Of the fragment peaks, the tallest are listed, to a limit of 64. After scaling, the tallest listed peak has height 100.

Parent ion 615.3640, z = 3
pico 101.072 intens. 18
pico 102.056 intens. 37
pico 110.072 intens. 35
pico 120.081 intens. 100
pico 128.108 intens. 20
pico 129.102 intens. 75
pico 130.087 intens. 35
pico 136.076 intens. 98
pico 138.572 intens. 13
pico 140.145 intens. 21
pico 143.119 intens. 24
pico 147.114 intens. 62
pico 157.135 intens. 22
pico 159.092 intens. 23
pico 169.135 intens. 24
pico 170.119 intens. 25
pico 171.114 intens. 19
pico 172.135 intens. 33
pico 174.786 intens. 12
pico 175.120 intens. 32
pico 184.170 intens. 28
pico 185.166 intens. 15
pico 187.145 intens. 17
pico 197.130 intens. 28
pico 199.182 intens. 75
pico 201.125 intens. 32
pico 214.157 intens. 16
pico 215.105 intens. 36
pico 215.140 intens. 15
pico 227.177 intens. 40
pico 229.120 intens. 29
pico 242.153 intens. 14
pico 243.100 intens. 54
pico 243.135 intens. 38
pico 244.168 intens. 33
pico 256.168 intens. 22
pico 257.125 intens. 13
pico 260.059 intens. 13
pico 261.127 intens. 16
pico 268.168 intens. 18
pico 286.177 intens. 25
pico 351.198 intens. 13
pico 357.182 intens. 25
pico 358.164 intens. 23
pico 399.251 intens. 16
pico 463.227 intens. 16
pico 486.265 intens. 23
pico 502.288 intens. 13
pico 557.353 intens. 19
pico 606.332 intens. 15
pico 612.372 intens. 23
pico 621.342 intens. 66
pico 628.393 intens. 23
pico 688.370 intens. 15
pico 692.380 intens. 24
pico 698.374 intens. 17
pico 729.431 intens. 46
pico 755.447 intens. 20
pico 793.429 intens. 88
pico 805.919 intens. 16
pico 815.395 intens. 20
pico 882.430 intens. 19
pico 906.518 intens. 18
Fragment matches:
y1	175.120
y5	621.342
y6	692.380
y7	793.429
y8	906.518
b2	227.177
b7	612.372
y7-CH4SO	729.431
a2	199.182
Sequence: IIVGSAALAAAITASIM[+15.9949]VR - 90%
PTMs: oxidation on M17
Chemical formula: C81H146N22O24S
Theoretical neutral mass: 1843.0601 Da
Matched intensity: 22%
Bonds covered: 7 of 18
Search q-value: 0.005
Stretches of unproven order: V3-A7, L8-A11, S15-V18

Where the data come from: Origin (species): Saccharomyces cerevisiae. The sample: material: mitochondria; genotype: fmp40 deletion; method: Orbitrap Exploris 480, DDA positive mode. Cleavage enzyme: trypsin. Precursors were fragmented using HCD.